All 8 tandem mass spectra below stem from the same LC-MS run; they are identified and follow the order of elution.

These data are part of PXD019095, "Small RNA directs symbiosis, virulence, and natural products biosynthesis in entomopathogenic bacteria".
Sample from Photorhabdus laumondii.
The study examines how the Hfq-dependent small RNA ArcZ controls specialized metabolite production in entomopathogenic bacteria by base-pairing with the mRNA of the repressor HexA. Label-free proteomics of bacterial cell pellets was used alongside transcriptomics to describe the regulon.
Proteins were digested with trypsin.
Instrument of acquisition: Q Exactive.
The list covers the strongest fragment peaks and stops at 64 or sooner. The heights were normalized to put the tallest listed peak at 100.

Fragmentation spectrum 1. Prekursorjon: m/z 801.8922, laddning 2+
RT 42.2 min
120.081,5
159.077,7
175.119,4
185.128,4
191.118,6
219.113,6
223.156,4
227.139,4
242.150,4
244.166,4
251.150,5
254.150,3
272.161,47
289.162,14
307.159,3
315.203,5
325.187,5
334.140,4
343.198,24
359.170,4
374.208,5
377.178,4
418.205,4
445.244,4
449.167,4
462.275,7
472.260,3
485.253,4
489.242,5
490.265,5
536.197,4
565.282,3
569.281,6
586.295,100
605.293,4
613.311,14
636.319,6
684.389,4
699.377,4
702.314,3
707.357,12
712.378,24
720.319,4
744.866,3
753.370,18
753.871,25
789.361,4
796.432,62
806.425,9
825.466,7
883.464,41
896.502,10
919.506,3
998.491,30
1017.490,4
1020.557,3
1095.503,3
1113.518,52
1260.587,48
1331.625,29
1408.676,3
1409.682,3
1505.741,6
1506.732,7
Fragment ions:
  175.119 y(1)
  289.162 y(2)
  418.205 y(3)
  489.242 y(4)
  586.295 y(5)
  699.377 y(6)
  796.432 y(7)
  883.464 y(8)
  998.491 y(9)
  1113.518 y(10)
  1260.587 y(11)
  1331.625 y(12)
  159.077 b(2)
  272.161 b(3)
  343.198 b(4)
  490.265 b(5)
  605.293 b(6)
  720.319 b(7)
  1017.490 b(10)
  1095.503 y(10)-H2O
  254.150 b(3)-H2O
  325.187 b(4)-H2O
  472.260 b(5)-H2O
  702.314 b(7)-H2O
  244.166 a(3)
  315.203 a(4)
  462.275 a(5)
  185.128 int(IA)
  191.118 int(AF-CO)
  219.113 int(AF)
  242.150 int(GIA)
  334.140 int(AFD)
  449.167 int(AFDD)
  120.081 immonium F
Potential peptides:
1. TGIAFDDSPIPAENR - 99%
Theoretical neutral mass: 1601.7686 Da; Explained intensity: 73%; From protein: Long-chain fatty acid transport protein (fadL, A0A6L9JTP2); Organism: Photorhabdus laumondii; Precursor neutral mass: 1601.770 Da

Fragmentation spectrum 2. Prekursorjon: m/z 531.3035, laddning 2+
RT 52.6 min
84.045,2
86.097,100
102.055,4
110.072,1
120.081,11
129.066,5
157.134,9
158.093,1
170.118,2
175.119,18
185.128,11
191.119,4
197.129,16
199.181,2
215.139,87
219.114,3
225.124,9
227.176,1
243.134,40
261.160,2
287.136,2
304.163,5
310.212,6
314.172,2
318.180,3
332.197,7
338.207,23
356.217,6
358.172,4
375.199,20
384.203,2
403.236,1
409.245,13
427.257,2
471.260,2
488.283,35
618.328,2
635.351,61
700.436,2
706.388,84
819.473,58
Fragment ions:
  175.119 y(1)
  304.163 y(2)
  375.199 y(3)
  488.283 y(4)
  635.351 y(5)
  318.180 y(5)(2+)
  706.388 y(6)
  819.473 y(7)
  243.134 b(2)
  356.217 b(3)
  427.257 b(4)
  158.093 y(1)-NH3
  287.136 y(2)-NH3
  358.172 y(3)-NH3
  471.260 y(4)-NH3
  618.328 y(5)-NH3
  225.124 b(2)-H2O
  338.207 b(3)-H2O
  409.245 b(4)-H2O
  102.055 a(1)
  215.139 a(2)
  157.134 int(IA-CO)
  185.128 int(IA)
  191.119 int(AF-CO)
  199.181 int(II-CO)
  219.114 int(AF)
  227.176 int(II)
  261.160 int(FL)
  314.172 int(LAE)
  332.197 int(IAF)
  403.236 int(AFLA)
  84.045 immonium E-H2O
  86.097 immonium L/I
  120.081 immonium F
Potential peptides:
1. EIIAFLAER - 99%
Theoretical neutral mass: 1060.5917 Da; Explained intensity: 95%; From protein: RNA chaperone ProQ (proQ, Q7N3N2); Organism: Photorhabdus laumondii; Precursor neutral mass: 1060.592 Da

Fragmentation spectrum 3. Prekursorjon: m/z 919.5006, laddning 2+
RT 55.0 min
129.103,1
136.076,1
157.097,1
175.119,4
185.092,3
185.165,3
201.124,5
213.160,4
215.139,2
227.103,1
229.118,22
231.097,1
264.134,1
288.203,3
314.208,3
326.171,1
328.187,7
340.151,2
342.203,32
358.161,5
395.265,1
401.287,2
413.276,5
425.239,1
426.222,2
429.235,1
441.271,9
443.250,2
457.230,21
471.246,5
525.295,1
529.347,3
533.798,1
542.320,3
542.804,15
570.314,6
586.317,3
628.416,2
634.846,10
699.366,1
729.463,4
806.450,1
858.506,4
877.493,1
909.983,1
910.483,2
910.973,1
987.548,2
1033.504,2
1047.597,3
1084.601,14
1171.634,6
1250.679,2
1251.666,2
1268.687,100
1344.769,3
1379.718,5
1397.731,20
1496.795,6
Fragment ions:
  175.119 y(1)
  288.203 y(2)
  401.287 y(3)
  529.347 y(4)
  628.416 y(5)
  729.463 y(6)
  858.506 y(7)
  987.548 y(8)
  1084.601 y(9)
  542.804 y(9)(2+)
  1171.634 y(10)
  586.317 y(10)(2+)
  1268.687 y(11)
  634.846 y(11)(2+)
  1397.731 y(12)
  699.366 y(12)(2+)
  1496.795 y(13)
  229.118 b(2)
  342.203 b(3)
  441.271 b(4)
  570.314 b(5)
  533.798 y(9)-H2O(2+)
  1250.679 y(11)-H2O
  1251.666 y(11)-NH3
  1379.718 y(12)-H2O
  201.124 a(2)
  314.208 a(3)
  413.276 a(4)
  542.320 a(5)
  157.097 int(PS-CO)
  185.092 int(PS)
  185.165 int(IV-CO)
  213.160 int(IV)
  227.103 int(EP)
  231.097 int(ET)
  326.171 int(VEP)
  328.187 int(DIV)
  457.230 int(DIVE)
Potential peptides:
1. IDIVEPSPEETVQIIR - 99%
Theoretical neutral mass: 1836.9833 Da; Explained intensity: 89%; From protein: ATP-dependent Clp protease ATP-binding subunit ClpA (clpA, A0A6L9JI04); Organism: Photorhabdus laumondii; Precursor neutral mass: 1836.987 Da
Another precursor seems to contribute: QYSNPSIGLAGYIVAQR/2 at m/z 918.99, with y(7) 806.450, y(8) 877.493, y(10) 1047.597, y(13) 1344.769

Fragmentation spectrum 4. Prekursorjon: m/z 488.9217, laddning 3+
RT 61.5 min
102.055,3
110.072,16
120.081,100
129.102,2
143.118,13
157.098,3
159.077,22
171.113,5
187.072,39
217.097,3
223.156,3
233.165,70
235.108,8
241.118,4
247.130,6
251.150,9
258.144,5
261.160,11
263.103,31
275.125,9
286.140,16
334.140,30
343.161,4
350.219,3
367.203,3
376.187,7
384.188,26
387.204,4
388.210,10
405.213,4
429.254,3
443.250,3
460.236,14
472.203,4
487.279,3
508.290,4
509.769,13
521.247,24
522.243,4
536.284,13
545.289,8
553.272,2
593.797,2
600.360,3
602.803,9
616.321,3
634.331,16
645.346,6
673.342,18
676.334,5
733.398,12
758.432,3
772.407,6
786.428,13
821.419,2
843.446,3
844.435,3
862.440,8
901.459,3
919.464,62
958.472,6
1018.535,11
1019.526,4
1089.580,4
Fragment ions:
  247.130 y(2)
  384.188 y(3)
  521.247 y(4)
  634.331 y(5)
  733.398 y(6)
  367.203 y(6)(2+)
  862.440 y(7)
  919.464 y(8)
  460.236 y(8)(2+)
  1018.535 y(9)
  509.769 y(9)(2+)
  545.289 y(10)(2+)
  602.803 y(11)(2+)
  676.334 y(12)(2+)
  261.160 b(2)
  376.187 b(3)
  616.321 y(5)-H2O
  844.435 y(7)-H2O
  901.459 y(8)-H2O
  536.284 y(10)-H2O(2+)
  593.797 y(11)-H2O(2+)
  233.165 a(2)
  129.102 int(VG-CO)
  143.118 int(AV-CO)
  157.098 int(VG)
  159.077 int(DA-CO)
  171.113 int(AV)
  187.072 int(DA)
  223.156 int(LH-CO)
  235.108 int(FD-CO)
  251.150 int(LH)
  263.103 int(FD)
  275.125 int(HH)
  286.140 int(DAV)
  334.140 int(FDA)
  343.161 int(DAVG)
  350.219 int(VLH)
  388.210 int(LHH)
  487.279 int(VLHH)
  102.055 immonium E
  110.072 immonium H
  120.081 immonium F
  522.243 y(4) iso1
  1019.526 y(9) iso1
Potential peptides:
1. LFDAVGEVLHHID - 99%
Theoretical neutral mass: 1463.7409 Da; Explained intensity: 87%; From protein: Aminotransferase class III-fold pyridoxal phosphate-dependent enzyme (GPY51_20275, A0A6L9JP25); Organism: Photorhabdus laumondii; Precursor neutral mass: 1463.743 Da

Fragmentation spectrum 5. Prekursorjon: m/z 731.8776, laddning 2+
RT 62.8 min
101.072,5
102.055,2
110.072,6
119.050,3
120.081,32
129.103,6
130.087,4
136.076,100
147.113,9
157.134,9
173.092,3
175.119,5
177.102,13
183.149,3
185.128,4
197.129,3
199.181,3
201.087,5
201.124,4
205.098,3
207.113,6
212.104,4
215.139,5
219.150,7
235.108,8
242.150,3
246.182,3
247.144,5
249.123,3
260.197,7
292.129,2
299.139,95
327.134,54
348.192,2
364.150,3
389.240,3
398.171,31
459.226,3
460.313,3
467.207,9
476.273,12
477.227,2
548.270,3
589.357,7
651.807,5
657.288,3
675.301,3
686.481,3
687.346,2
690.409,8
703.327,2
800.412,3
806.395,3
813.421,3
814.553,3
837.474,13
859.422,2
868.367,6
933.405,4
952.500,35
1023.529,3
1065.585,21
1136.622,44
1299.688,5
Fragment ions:
  147.113 y(1)
  260.197 y(2)
  389.240 y(3)
  476.273 y(4)
  589.357 y(5)
  690.409 y(6)
  837.474 y(7)
  952.500 y(8)
  1065.585 y(9)
  1136.622 y(10)
  1299.688 y(11)
  327.134 b(2)
  398.171 b(3)
  129.103 y(1)-H2O
  130.087 y(1)-NH3
  299.139 a(2)
  157.134 int(AI-CO)
  185.128 int(AI)
  197.129 int(TL-H2O)
  201.124 int(LS)
  207.113 int(YA-CO)
  215.139 int(TL)
  235.108 int(YA)
  249.123 int(FT)
  348.192 int(YAI)
  364.150 int(DFT)
  102.055 immonium E
  120.081 immonium F
  136.076 immonium Y
Potential peptides:
1. YYAIDFTLSEIK - 99%
Theoretical neutral mass: 1461.7391 Da; Explained intensity: 80%; From protein: glycerophosphodiester phosphodiesterase (glpQ, A0A6L9JQF9); Organism: Photorhabdus laumondii; Precursor neutral mass: 1461.741 Da

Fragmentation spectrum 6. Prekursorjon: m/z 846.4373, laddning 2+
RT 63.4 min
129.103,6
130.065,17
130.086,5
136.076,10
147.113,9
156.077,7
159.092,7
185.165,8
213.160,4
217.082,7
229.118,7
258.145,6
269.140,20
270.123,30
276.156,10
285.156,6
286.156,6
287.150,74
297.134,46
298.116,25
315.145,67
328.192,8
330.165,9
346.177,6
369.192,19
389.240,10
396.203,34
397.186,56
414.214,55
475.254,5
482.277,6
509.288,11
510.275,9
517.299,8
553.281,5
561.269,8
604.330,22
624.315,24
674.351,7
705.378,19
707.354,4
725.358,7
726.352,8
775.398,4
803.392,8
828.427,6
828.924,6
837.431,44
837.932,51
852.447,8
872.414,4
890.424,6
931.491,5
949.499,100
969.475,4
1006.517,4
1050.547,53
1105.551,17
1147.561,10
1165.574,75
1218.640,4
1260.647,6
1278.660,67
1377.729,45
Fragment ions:
  147.113 y(1)
  276.156 y(2)
  389.240 y(3)
  517.299 y(4)
  604.330 y(5)
  705.378 y(6)
  852.447 y(7)
  949.499 y(8)
  475.254 y(8)(2+)
  1050.547 y(9)
  1165.574 y(10)
  1278.660 y(11)
  1377.729 y(12)
  315.145 b(2)
  414.214 b(3)
  129.103 y(1)-H2O
  130.086 y(1)-NH3
  258.145 y(2)-H2O
  931.491 y(8)-H2O
  1147.561 y(10)-H2O
  1260.647 y(11)-H2O
  297.134 b(2)-H2O
  298.116 b(2)-NH3
  396.203 b(3)-H2O
  397.186 b(3)-NH3
  509.288 b(4)-H2O
  510.275 b(4)-NH3
  624.315 b(5)-H2O
  725.358 b(6)-H2O
  726.352 b(6)-NH3
  969.475 b(8)-H2O
  287.150 a(2)
  837.431 precursor-H2O(2+)
  185.165 int(VI-CO)
  213.160 int(VI)
  217.082 int(DT)
  229.118 int(ID)
  286.156 int(WV)
  328.192 int(VID)
  330.165 int(IDT)
  346.177 int(TPF)
  561.269 int(PFTSQ)
  674.351 int(PFTSQL)
  159.092 immonium W
  837.932 precursor-H2O(2+) iso1
Potential peptides:
1. QWVIDTPFTSQLEK - 99%
Theoretical neutral mass: 1690.8566 Da; Explained intensity: 85%; From protein: Phosphoenolpyruvate synthase (ppsA, A0A6L9JID2); Organism: Photorhabdus laumondii; Precursor neutral mass: 1690.860 Da

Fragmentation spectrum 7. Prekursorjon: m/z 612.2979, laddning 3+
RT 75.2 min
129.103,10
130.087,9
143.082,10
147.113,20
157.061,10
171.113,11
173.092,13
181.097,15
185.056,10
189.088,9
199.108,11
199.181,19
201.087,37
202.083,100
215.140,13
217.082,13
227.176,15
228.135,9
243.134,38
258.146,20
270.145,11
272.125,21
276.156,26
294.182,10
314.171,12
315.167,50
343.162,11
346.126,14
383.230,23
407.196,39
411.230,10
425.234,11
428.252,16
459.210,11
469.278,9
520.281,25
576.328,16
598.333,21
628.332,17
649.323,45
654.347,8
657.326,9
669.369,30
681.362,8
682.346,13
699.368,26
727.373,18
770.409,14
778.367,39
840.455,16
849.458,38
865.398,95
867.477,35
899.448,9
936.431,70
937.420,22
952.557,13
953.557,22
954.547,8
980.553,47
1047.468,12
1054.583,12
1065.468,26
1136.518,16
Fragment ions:
  147.113 y(1)
  276.156 y(2)
  407.196 y(3)
  520.281 y(4)
  649.323 y(5)
  778.367 y(6)
  865.398 y(7)
  936.431 y(8)
  1136.518 y(10)
  202.083 b(2)
  315.167 b(3)
  428.252 b(4)
  628.332 b(6)
  699.368 b(7)
  770.409 b(8)
  899.448 b(9)
  129.103 y(1)-H2O
  130.087 y(1)-NH3
  258.146 y(2)-H2O
  1047.468 y(9)-H2O
  185.056 b(2)-NH3
  681.362 b(7)-H2O
  682.346 b(7)-NH3
  143.082 int(AA)
  173.092 int(EA-CO)
  189.088 int(SE-CO)
  199.181 int(LI-CO)
  201.087 int(EA)
  215.140 int(IE-CO)
  217.082 int(SE)
  227.176 int(LI)
  228.135 int(NL)
  243.134 int(IE)
  272.125 int(EAA)
  314.171 int(IEA)
  343.162 int(EAAA)
  346.126 int(SEE)
  459.210 int(SEEL)
  937.420 y(8) iso1
Potential peptides:
1. SNLIEAAAEASEELMEK - 99%
Theoretical neutral mass: 1833.8666 Da; Explained intensity: 69%; From protein: Elongation factor G (fusA, Q7N9B2); Organism: Photorhabdus laumondii; Precursor neutral mass: 1833.872 Da

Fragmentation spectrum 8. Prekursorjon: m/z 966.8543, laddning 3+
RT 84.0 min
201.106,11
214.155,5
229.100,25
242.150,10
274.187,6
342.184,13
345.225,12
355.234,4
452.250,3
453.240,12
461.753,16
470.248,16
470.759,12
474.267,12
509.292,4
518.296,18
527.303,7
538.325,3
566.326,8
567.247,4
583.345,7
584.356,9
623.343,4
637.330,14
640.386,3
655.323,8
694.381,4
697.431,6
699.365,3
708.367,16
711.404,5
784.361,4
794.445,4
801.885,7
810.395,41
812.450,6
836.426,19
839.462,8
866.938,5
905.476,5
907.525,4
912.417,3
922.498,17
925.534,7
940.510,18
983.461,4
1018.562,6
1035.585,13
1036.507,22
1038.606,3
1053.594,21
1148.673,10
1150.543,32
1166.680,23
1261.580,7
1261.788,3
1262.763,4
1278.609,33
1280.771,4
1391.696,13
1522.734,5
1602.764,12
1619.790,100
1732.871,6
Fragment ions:
  274.187 y(2)
  345.225 y(3)
  474.267 y(4)
  637.330 y(5)
  708.367 y(6)
  836.426 y(7)
  1036.507 y(9)
  1150.543 y(10)
  1278.609 y(11)
  1391.696 y(12)
  1522.734 y(13)
  1619.790 y(14)
  810.395 y(14)(2+)
  1732.871 y(15)
  866.938 y(15)(2+)
  242.150 b(2)
  355.234 b(3)
  583.345 b(5)
  711.404 b(7)
  839.462 b(8)
  940.510 b(9)
  1053.594 b(10)
  1166.680 b(11)
  1261.580 y(11)-NH3
  1602.764 y(14)-NH3
  801.885 y(14)-NH3(2+)
  452.250 b(4)-H2O
  623.343 b(6)-NH3
  694.381 b(7)-NH3
  922.498 b(9)-H2O
  1035.585 b(10)-H2O
  1148.673 b(11)-H2O
  214.155 a(2)
  201.106 int(PM-CO)
  229.100 int(PM)
  342.184 int(IPM)
  470.248 int(PMIQ)
  655.323 int(PMIQNA)
Potential peptides:
1. QLLDIGAQTLLIPMIQNAEQAYEAVR - 99%
Theoretical neutral mass: 2897.5321 Da; Explained intensity: 78%; From protein: 4-hydroxy-2-oxoheptanedioate aldolase (hpaI, A0A6L9JG03); Organism: Photorhabdus laumondii; Precursor neutral mass: 2897.541 Da